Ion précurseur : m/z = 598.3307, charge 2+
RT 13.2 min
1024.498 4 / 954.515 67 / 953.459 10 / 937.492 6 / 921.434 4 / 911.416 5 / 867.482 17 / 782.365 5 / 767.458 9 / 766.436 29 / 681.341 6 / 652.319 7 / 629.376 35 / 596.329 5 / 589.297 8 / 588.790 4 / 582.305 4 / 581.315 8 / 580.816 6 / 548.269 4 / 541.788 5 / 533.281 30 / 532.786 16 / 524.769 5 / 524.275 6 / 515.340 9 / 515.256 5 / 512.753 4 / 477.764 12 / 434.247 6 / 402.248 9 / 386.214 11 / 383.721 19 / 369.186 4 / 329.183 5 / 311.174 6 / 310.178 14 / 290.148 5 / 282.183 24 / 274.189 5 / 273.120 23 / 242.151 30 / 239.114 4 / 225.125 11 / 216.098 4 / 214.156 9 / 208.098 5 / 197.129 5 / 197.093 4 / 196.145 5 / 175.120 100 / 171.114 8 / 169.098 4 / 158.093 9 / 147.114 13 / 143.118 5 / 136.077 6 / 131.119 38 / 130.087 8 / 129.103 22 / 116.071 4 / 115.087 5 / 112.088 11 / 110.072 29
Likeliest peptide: LQSTHNIQVR
P(correct): 99%
Chemical formula: C50H86N18O16
Theoretical neutral mass: 1194.6469 Da
Precursor mass error: -0.1 ppm
Precursor neutral mass: 1194.647 Da
Residues whose order the peaks leave open: none
Peak labels:
1024.498 4 ? / 954.515 67 y8 / 953.459 10 ? / 937.492 6 y8-NH3 / 921.434 4 ? / 911.416 5 ? / 867.482 17 y7 / 782.365 5 ? / 767.458 9 ? / 766.436 29 y6 / 681.341 6 b6 / 652.319 7 ? / 629.376 35 y5 / 596.329 5 ? / 589.297 8 ? / 588.790 4 ? / 582.305 4 ? / 581.315 8 ? / 580.816 6 ? / 548.269 4 ? / 541.788 5 y9^2 / 533.281 30 y9-NH3^2 / 532.786 16 y9-H2O^2 / 524.769 5 ? / 524.275 6 ? / 515.340 9 ? / 515.256 5 ? / 512.753 4 ? / 477.764 12 y8^2 / 434.247 6 y7^2 / 402.248 9 y3 / 386.214 11 ? / 383.721 19 y6^2 / 369.186 4 ? / 329.183 5 b3 / 311.174 6 b3-H2O / 310.178 14 ? / 290.148 5 ? / 282.183 24 ? / 274.189 5 y2 / 273.120 23 ? / 242.151 30 b2 / 239.114 4 int(TH) / 225.125 11 b2-NH3 / 216.098 4 int(QS) / 214.156 9 a2 / 208.098 5 ? / 197.129 5 ? / 197.093 4 ? / 196.145 5 ? / 175.120 100 y1 / 171.114 8 ? / 169.098 4 ? / 158.093 9 y1-NH3 / 147.114 13 ? / 143.118 5 ? / 136.077 6 ? / 131.119 38 ? / 130.087 8 ? / 129.103 22 ? / 116.071 4 ? / 115.087 5 ? / 112.088 11 immonium R-NH3 / 110.072 29 immonium H

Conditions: The enzyme used for digestion was trypsin. Fragmented using HCD.